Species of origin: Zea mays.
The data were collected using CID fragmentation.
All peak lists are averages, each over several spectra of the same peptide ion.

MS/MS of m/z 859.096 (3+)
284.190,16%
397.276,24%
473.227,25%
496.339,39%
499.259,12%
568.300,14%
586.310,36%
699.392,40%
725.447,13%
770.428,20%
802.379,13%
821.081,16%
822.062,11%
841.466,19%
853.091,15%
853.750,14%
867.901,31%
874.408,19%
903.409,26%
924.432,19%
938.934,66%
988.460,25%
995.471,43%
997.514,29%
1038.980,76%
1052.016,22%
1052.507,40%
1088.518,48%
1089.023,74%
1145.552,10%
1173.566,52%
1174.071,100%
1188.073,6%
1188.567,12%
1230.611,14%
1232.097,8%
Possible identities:
  ISGSQLLAAMDMSSSVPHSELLSSK - probable
Modifications: none | Monoisotopic mass: 2574.2669 Da | Intensity explained: 45% | Residues the ladder does not order: I1-S2, G3-Q5, D11-V16, P17-K25
Peak labels:
* 473.227 = b5+
* 499.259 = y9++
* 568.300 = b6-H2O+
* 586.310 = b6+
* 699.392 = b7+
* 770.428 = b8+
* 802.379 = y15++
* 841.466 = b9+
* 853.091 = precursor-H2O+++
* 867.901 = y16++
* 903.409 = y17++
* 938.934 = y18++
* 995.471 = y19++
* 997.514 = y9+
* 1052.016 = y20++
* 1052.507 = y20++ iso1
* 1188.073 = y23++
* 1188.567 = y23++ iso1